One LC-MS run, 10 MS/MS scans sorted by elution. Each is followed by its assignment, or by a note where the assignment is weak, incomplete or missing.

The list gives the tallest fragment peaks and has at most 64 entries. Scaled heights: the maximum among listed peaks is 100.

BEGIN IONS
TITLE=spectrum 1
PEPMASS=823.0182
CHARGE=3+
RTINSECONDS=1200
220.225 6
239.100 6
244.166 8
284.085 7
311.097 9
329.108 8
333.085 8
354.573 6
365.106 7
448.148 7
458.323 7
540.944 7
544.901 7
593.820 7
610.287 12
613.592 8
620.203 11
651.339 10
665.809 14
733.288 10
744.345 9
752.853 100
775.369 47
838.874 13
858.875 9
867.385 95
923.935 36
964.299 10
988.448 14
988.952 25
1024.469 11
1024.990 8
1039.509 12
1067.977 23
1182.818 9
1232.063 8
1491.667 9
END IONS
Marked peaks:
- 244.166: y2 +PK
- 775.369: y6
- 752.853: y13^2+
- 838.874: y15^2+ +GD
- 867.385: y16^2+ +G
- 923.935: y17^2+ +L
- 988.448: y18^2+ +E
- 333.085: b3 +GDC(cam)
- 620.203: b6 +SAE
- 733.288: b7 +L
- 744.345: y13-NH3^2+
- 858.875: y16-NH3^2+
- 448.148: int(C(cam)SAE)
- 988.952: y18^2+ iso1
Shortlist: {"GDC(cam)SAELGGDPSSNSEKPHC(cam)HPK with an M+1 precursor": 0.90}
Mods: carbamidomethylation on C3 and carbamidomethylation on C20
Theoretical neutral mass: 2465.0336 Da
Residues the ladder does not order: G1-C3, S4-A5, G9-D10, P11-K17, P18-H21, P22-K23

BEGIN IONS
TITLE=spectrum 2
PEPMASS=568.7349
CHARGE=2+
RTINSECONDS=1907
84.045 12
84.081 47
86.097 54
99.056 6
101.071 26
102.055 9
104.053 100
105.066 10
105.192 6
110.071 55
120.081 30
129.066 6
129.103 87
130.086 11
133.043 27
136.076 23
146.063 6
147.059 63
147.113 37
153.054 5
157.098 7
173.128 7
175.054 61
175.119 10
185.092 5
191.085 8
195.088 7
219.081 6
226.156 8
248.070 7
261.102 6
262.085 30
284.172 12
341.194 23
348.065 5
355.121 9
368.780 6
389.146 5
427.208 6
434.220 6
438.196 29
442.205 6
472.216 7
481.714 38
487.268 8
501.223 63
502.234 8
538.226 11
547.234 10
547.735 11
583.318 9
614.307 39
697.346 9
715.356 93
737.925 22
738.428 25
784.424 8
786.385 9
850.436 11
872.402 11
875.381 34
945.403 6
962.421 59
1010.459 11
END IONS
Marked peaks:
- 147.113: y1 +K
- 284.172: y2 +H
- 341.194: y3 +G
- 501.223: y4 +C(cam)
- 614.307: y5 +I
- 715.356: y6 +T
- 875.381: y7 +C(cam)
- 438.196: y7^2+
- 962.421: y8 +S
- 481.714: y8^2+
- 175.054: b1 +(carb)-M
- 262.085: b2 +S
- 129.103: y1-H2O
- 130.086: y1-NH3
- 697.346: y6-H2O
- 147.059: a1
- 195.088: int(GH)
- 248.070: int(SC(cam))
- 355.121: int(C(cam)GH)
- 84.081: imm K-NH3
- 86.097: imm L/I
- 104.053: imm M
- 110.071: imm H
- 133.043: imm C(cam)
Shortlist: {"(carb)-MSC(cam)TIC(cam)GHK": 0.99}
Mods: carbamylation on the N-terminus, carbamidomethylation on C3 and carbamidomethylation on C6
Theoretical neutral mass: 1135.4573 Da
Residues the ladder does not order: none

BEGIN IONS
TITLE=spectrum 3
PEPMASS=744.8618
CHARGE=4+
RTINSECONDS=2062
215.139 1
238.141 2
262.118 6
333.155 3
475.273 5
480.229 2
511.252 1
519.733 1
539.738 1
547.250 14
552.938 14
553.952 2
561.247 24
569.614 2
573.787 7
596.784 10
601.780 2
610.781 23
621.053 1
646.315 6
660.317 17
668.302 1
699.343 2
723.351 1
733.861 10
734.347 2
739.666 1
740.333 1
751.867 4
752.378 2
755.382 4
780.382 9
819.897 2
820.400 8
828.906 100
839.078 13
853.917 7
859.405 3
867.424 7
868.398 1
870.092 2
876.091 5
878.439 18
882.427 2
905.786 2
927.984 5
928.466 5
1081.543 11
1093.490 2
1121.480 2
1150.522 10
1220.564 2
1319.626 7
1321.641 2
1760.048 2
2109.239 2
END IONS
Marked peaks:
- 475.273: y4
- 238.141: y4^2+
- 573.787: y12^2+
- 723.351: y15^2+ +GLE
- 751.867: y16^2+ +G
- 780.382: y17^2+ +G
- 828.906: y18^2+ +P
- 552.938: y18^3+
- 878.439: y19^2+ +V
- 927.984: y20^2+ +V
- 755.382: y24^3+
- 839.078: y27^3+ +GGH
- 262.118: b3 +GGF
- 333.155: b4 +A
- 1121.480: b12
- 561.247: b12^2+
- 1220.564: b13 +V
- 610.781: b13^2+
- 1319.626: b14 +V
- 660.317: b14^2+
- 859.405: y8-NH3
- 819.897: y18-H2O^2+
- 820.400: y18-NH3^2+
- 601.780: b13-H2O^2+
- 1093.490: a12
- 511.252: int(PGGGLE)
Shortlist: {"GGFAQGGHSQGHVVPGGGLEGGGVASQDRGSR with an M+1 precursor": 0.90}
Mods: none
Theoretical neutral mass: 2974.4142 Da
Residues the ladder does not order: G1-F3, G6-H8, S9-H12, G18-E20, G21-D28, R29-R32

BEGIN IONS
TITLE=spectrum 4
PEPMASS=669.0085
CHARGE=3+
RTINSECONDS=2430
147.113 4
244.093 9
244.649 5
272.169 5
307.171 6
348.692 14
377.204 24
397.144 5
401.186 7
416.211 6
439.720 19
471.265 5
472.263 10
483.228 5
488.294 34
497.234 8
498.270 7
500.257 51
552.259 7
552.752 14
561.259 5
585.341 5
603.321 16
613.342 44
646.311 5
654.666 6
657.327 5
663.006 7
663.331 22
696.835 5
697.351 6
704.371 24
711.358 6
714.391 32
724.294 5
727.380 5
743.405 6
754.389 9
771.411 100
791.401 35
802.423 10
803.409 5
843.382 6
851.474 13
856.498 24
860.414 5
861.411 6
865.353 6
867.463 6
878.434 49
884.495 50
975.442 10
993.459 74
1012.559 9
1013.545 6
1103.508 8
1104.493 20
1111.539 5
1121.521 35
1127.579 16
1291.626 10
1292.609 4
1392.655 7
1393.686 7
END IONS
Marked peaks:
- 147.113: y1 +K
- 488.294: y4 +NRA
- 244.649: y4^2+
- 603.321: y5 +D
- 704.371: y6 +T
- 791.401: y7 +S
- 878.434: y8 +S
- 439.720: y8^2+
- 993.459: y9 +D
- 497.234: y9^2+
- 1121.521: y10 +Q
- 561.259: y10^2+
- 1291.626: y12 +GL
- 646.311: y12^2+
- 696.835: y13^2+ +T
- 401.186: b3 +(carb)-RSN
- 500.257: b4 +V
- 613.342: b5 +L
- 307.171: b5^2+
- 714.391: b6 +T
- 771.411: b7 +G
- 884.495: b8 +L
- 1012.559: b9 +Q
- 1127.579: b10 +D
- 471.265: y4-NH3
- 860.414: y8-H2O
- 861.411: y8-NH3
- 975.442: y9-H2O
- 1103.508: y10-H2O
- 1104.493: y10-NH3
- 552.259: y10-H2O^2+
- 552.752: y10-NH3^2+
- 483.228: b4-NH3
- 348.692: b6-H2O^2+
- 754.389: b7-NH3
- 377.204: b7-H2O^2+
- 867.463: b8-NH3
- 498.270: b9-NH3^2+
- 472.263: a4
- 856.498: a8
- 663.006: precursor-H2O^3+
- 663.331: precursor-NH3^3+
- 244.093: int(QD)
Shortlist: {"(carb)-RSNVLTGLQDSSTDNRAK": 0.99}
Mods: carbamylation on the N-terminus
Theoretical neutral mass: 2003.9984 Da
Residues the ladder does not order: R1-N3, N15-A17

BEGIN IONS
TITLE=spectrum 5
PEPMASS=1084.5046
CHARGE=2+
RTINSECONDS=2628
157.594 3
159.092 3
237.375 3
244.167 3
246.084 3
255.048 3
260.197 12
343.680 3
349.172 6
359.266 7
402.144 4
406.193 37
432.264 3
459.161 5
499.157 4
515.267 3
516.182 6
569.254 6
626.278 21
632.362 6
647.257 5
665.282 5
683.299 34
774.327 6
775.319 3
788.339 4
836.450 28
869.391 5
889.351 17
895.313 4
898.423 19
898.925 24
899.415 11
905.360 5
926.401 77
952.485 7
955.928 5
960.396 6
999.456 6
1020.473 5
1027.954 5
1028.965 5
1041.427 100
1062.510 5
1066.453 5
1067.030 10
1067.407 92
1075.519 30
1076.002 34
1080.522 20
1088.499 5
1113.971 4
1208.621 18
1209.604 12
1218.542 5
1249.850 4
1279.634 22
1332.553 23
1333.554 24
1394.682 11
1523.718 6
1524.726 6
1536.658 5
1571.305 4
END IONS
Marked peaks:
- 260.197: y2 +IK
- 359.266: y3 +V
- 632.362: y6 +GSE
- 836.450: y8 +GF
- 1080.522: y10 +ED
- 1208.621: y11 +K
- 1279.634: y12 +A
- 1394.682: y13 +D
- 1523.718: y14 +E
- 898.423: y17^2+ +GSQ
- 955.928: y18^2+ +D
- 999.456: y19^2+ +S
- 1027.954: y20^2+ +G
- 774.327: b8
- 889.351: b9 +D
- 960.396: b10 +A
- 1088.499: b11 +K
- 1332.553: b13 +ED
- 1536.658: b15 +GF
- 905.360: b18^2+ +GSE
- 1062.510: y10-H2O
- 788.339: b16-H2O^2+
- 1075.519: precursor-H2O^2+
- 1076.002: precursor-NH3^2+
- 898.925: y17^2+ iso1
- 1333.554: b13 iso1
- 1524.726: y14 iso1
Shortlist: {"IGSDGSQEDAKEDGFGSEVIK": 0.99}
Mods: none
Theoretical neutral mass: 2166.9917 Da
Residues the ladder does not order: G5-Q7, E12-D13, G14-F15, G16-E18, I20-K21

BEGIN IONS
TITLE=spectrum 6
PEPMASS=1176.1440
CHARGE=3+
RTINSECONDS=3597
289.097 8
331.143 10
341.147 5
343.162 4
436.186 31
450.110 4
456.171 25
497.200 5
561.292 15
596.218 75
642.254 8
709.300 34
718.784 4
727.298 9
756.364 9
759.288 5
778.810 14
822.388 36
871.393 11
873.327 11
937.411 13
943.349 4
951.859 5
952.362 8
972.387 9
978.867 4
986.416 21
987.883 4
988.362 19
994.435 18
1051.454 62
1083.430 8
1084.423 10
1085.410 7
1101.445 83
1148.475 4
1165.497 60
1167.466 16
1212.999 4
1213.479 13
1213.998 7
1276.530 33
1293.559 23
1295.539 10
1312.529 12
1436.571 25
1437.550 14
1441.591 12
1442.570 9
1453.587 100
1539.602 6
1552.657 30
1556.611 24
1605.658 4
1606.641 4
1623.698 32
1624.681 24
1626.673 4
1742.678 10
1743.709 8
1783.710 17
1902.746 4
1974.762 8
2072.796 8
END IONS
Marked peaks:
- 436.186: y3 +C(cam)EK
- 596.218: y4 +C(cam)
- 709.300: y5 +L
- 822.388: y6 +L
- 937.411: y7 +D
- 994.435: y8 +G
- 1051.454: y9 +G
- 1165.497: y10 +N
- 1293.559: y11 +Q
- 1453.587: y12 +C(cam)
- 727.298: y12^2+
- 1552.657: y13 +V
- 1623.698: y14 +A
- 1783.710: y15 +C(cam)
- 1212.999: y20^2+
- 343.162: b4
- 756.364: b8
- 871.393: b9 +D
- 986.416: b10 +D
- 1101.445: b11 +D
- 1312.529: b13 +PN
- 1441.591: b14 +E
- 1556.611: b15 +D
- 778.810: b15^2+
- 1742.678: b16 +W
- 951.859: b17^2+ +C(cam)
- 1148.475: y10-NH3
- 1276.530: y11-NH3
- 1436.571: y12-NH3
- 718.784: y12-NH3^2+
- 497.200: b6-NH3
- 1083.430: b11-H2O
- 1084.423: b11-NH3
- 1539.602: b15-NH3
- 943.349: b17-NH3^2+
- 978.867: b18-NH3^2+
- 289.097: int(C(cam)Q)
- 331.143: int(C(cam)AV)
- 341.147: int(PNE)
- 450.110: int(C(cam)C(cam)E)
- 456.171: int(DPNE)
- 642.254: int(PNEDW)
- 952.362: b17^2+ iso1
Shortlist: {"IGGDGNNKDDDPNEDWC(cam)AVC(cam)QNGGDLLC(cam)C(cam)EK with an M+1 precursor": 0.90}
Mods: carbamidomethylation on C17, carbamidomethylation on C20, carbamidomethylation on C28 and carbamidomethylation on C29
Theoretical neutral mass: 3524.3973 Da
Residues the ladder does not order: I1-D4, G5-K8, P12-N13, C29-K31

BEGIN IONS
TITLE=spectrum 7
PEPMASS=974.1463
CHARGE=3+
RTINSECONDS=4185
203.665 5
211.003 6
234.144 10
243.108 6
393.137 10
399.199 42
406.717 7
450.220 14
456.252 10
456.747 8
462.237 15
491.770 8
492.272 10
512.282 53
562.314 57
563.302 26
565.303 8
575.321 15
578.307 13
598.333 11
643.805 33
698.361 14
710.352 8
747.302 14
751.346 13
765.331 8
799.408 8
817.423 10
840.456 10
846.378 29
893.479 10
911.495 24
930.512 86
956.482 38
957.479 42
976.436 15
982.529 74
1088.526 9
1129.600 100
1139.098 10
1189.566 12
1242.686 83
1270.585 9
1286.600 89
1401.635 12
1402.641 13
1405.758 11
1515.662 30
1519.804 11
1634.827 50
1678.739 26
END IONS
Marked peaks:
- 234.144: y2 +SK
- 450.220: y4 +SE
- 747.302: y6 +C(cam)H
- 846.378: y7 +V
- 1189.566: y10 +TLE
- 1286.600: y11 +P
- 643.805: y11^2+
- 1401.635: y12 +D
- 1515.662: y13 +N
- 1678.739: y14 +Y
- 598.333: b5
- 840.456: b7 +LE
- 911.495: b8 +A
- 456.252: b8^2+
- 982.529: b9 +A
- 491.770: b9^2+
- 1129.600: b10 +F
- 565.303: b10^2+
- 1242.686: b11 +I
- 1405.758: b12 +Y
- 1519.804: b13 +N
- 1634.827: b14 +D
- 893.479: b8-H2O
- 1402.641: y12 iso1
Shortlist: {"VRINDLEAAFIYNDPTLEVC(cam)HSESK": 0.99}
Mods: carbamidomethylation on C20
Theoretical neutral mass: 2919.4073 Da
Residues the ladder does not order: V1-D5, L6-E7, T16-E18, C20-H21, S22-E23, S24-K25

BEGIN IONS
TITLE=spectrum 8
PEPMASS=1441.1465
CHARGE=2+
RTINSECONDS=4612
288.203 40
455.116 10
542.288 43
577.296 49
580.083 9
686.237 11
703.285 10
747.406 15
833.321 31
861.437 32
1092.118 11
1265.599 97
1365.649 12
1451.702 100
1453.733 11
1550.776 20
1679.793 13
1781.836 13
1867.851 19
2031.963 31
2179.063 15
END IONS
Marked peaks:
- 288.203: y2 +LR
- 577.296: y5 +SSD
- 747.406: y7 +AV
- 861.437: y8 +N
- 1265.599: y12
- 1451.702: y14 +SV
- 1550.776: y15 +V
- 1679.793: y16 +E
- 1867.851: y18 +ST
- 703.285: b6
- 686.237: b6-NH3
- 833.321: b7-NH3
Shortlist: {"MDLDNNFYSTEVSVSSTENAVSSDLR with an M+1 precursor": 0.90}
Mods: none
Theoretical neutral mass: 2879.2767 Da
Residues the ladder does not order: M1-N6, F7-Y8, S9-T10, S13-V14, S15-E18, A20-V21, S22-D24, L25-R26

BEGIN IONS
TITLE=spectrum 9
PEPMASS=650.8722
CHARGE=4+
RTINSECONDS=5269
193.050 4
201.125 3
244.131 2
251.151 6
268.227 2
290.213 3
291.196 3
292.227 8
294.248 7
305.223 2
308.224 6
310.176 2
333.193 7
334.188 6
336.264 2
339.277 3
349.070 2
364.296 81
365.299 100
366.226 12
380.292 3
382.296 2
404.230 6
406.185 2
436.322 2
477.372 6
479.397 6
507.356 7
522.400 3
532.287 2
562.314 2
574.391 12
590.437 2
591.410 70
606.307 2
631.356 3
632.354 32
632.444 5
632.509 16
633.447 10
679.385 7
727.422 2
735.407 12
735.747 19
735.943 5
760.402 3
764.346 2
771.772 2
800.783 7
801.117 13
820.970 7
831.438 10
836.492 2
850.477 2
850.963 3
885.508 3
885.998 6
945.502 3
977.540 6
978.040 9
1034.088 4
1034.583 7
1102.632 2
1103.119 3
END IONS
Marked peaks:
- 333.193: y2 +WK
- 404.230: y3 +A
- 532.287: y4 +Q
- 631.356: y5 +V
- 760.402: y6 +E
- 831.438: y7 +A
- 977.540: y17^2+
- 1034.088: y18^2+ +L
- 1102.632: y19^2+ +H
- 735.407: y19^3+
- 800.783: y21^3+ +PV
- 201.125: b2 +SI
- 885.508: b16^2+
- 735.747: y19^3+ iso1
- 801.117: y21^3+ iso1
- 978.040: y17^2+ iso1
- 1034.583: y18^2+ iso1
Shortlist: {"SIPVHLNSLPRLETLVAEVQAWK": 0.90}
Mods: none
Theoretical neutral mass: 2599.4486 Da
Residues the ladder does not order: S1-I2, P3-V4, N7-V16, W22-K23

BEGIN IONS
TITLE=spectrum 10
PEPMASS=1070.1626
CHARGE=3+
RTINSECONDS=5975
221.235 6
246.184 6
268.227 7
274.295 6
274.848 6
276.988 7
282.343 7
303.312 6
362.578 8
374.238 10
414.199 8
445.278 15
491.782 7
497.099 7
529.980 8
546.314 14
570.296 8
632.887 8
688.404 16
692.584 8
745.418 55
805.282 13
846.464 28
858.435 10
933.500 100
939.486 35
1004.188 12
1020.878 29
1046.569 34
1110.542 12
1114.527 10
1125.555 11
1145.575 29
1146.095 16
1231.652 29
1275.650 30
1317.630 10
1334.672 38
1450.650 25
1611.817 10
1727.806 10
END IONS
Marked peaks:
- 246.184: y2 +VK
- 374.238: y4 +GA
- 445.278: y5 +A
- 688.404: y8 +GSV
- 745.418: y9 +G
- 846.464: y10 +T
- 933.500: y11 +S
- 1046.569: y12 +L
- 1334.672: y14 +C(cam)Q
- 1450.650: b13
- 1317.630: y14-NH3
- 805.282: b7-NH3
Shortlist: {"FNVGEDC(cam)PVFDGLFEFC(cam)QLSTGGSVAGAVK with an M+1 precursor": 0.70, "FN(deam)VGEDC(cam)PVFDGLFEFC(cam)QLSTGGSVAGAVK": 0.20}

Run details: Sampled organism(s): Homo sapiens. Sample conditions: strain: U2OS; treatment: hydroxyurea; time: 24 h; extract: His10-SUMO-2 conjugate purification (denaturing). Proteins were subjected to digestion with trypsin. Precursors were fragmented using HCD.